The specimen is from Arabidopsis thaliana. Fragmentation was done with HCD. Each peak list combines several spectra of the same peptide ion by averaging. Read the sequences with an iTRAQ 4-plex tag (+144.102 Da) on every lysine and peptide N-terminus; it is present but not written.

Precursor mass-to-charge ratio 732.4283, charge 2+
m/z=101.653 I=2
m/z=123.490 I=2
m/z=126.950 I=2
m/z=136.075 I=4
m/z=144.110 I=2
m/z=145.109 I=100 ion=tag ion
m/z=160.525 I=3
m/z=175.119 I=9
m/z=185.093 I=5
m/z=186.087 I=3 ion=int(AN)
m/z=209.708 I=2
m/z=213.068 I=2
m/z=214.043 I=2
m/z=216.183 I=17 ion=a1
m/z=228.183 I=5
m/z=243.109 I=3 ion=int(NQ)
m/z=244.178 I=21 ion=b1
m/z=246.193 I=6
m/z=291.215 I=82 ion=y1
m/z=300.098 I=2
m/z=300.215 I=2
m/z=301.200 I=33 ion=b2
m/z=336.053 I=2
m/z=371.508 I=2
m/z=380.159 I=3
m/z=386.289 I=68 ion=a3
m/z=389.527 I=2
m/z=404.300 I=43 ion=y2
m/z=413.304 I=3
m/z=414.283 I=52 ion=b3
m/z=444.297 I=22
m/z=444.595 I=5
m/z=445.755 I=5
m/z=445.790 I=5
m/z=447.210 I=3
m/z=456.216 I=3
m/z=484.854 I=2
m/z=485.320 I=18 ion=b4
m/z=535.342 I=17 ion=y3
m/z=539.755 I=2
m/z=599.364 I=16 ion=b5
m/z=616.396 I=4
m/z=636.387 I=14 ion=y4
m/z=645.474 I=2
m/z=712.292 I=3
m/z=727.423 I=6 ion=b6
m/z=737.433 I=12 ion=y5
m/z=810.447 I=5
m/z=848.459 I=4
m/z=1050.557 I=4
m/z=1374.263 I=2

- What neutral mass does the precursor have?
  Evaluating 2 × (m/z − 1.00728) gives 1462.842 Da.

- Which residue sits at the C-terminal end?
  That is lysine (K).

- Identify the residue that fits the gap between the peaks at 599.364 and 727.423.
  The difference is 128.059, which corresponds to glutamine (Q), residue mass 128.059.

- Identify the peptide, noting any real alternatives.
  - VGIANQTTMLK, probability 0.99

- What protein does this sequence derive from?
  4-hydroxy-3-methylbut-2-enyl diphosphate reductase, chloroplastic (ISPH, Q94B35), residues 306 to 316.

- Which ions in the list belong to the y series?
  y1, y2, y3, y4 and y5.

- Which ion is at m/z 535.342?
  What appears at m/z 535.342 is y3, namely the last 3 residues (MLK), charge 1+.

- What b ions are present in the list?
  b1, b2, b3, b4, b5 and b6.